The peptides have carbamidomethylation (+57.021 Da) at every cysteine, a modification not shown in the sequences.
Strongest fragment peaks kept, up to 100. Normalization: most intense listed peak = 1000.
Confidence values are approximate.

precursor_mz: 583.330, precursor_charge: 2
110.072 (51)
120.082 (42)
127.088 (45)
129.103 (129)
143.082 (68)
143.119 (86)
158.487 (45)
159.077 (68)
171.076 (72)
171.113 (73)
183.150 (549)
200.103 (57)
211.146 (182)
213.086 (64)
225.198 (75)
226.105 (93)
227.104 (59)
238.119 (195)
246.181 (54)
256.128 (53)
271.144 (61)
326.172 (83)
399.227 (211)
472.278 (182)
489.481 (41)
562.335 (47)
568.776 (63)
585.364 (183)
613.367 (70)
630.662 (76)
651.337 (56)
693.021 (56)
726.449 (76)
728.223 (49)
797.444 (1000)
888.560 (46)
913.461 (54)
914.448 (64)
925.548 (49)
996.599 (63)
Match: GTPIPDLPEVK (prob. 0.99)
Matched intensity: 67% | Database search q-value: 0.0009 | From protein: Nebulin isoform X1 (NEB, A0ABM5F1Q5) | Position in protein: 6708-6718
Peak annotations:
y2 246.18
y4 472.28
y5 585.36
y7 797.44
y7(2+) 399.23
b2 159.08
b3 256.13
y1-H2O 129.10
b3-H2O 238.12
internal PI-CO 183.15
internal PI 211.15
internal PD 213.09
internal PE 227.10
internal IPD 326.17
internal PDLPEV 651.34

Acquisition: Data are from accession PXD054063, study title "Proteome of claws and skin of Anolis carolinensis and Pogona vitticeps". Species in the dataset: Anolis carolinensis and Pogona vitticeps. Experimental condition: material: back skin. The enzyme used for digestion was trypsin. Fragmentation: HCD; instrument: Orbitrap Exploris 480.